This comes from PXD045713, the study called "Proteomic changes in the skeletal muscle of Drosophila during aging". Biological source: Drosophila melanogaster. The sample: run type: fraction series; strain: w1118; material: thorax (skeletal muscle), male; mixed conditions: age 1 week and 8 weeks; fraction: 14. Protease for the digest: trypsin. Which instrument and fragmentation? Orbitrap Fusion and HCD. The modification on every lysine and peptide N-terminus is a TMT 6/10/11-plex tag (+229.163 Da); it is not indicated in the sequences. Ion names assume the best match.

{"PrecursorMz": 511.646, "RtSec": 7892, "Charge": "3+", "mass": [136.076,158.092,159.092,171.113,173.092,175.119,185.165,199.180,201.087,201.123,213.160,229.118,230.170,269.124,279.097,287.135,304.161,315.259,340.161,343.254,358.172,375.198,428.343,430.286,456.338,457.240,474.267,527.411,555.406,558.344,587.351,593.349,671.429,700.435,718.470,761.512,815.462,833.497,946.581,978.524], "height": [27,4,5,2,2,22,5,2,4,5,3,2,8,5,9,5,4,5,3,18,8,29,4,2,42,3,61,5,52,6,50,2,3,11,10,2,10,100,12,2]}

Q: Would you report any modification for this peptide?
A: No, none to report.

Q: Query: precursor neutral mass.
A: The neutral mass is 1531.916 Da, from (m/z − 1.00728) × 3.

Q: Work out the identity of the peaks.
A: 175.119 is y1, 304.161 is y2, 375.198 is y3, 474.267 is y4, 587.351 is y5, 700.435 is y6, 815.462 is y7, 978.524 is y8, 343.254 is b1, 456.338 is b2, 555.406 is b3, 718.470 is b4, 833.497 is b5, 946.581 is b6, 158.092 is y1-NH3, 287.135 is y2-NH3, 358.172 is y3-NH3, 457.240 is y4-NH3, 315.259 is a1, 428.343 is a2, 527.411 is a3, 171.113 is int(VA), 173.092 is int(AE-CO), 185.165 is int(LV-CO), 201.087 is int(AE), 201.123 is int(DI-CO), 213.160 is int(LV), 229.118 is int(DI), 279.097 is int(YD), 136.076 is immonium Y, 230.170 is cleaved tag

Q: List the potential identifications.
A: LLVYDILVAER
Estimated probability: 0.99

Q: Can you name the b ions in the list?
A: b1, b2, b3, b4, b5 and b6.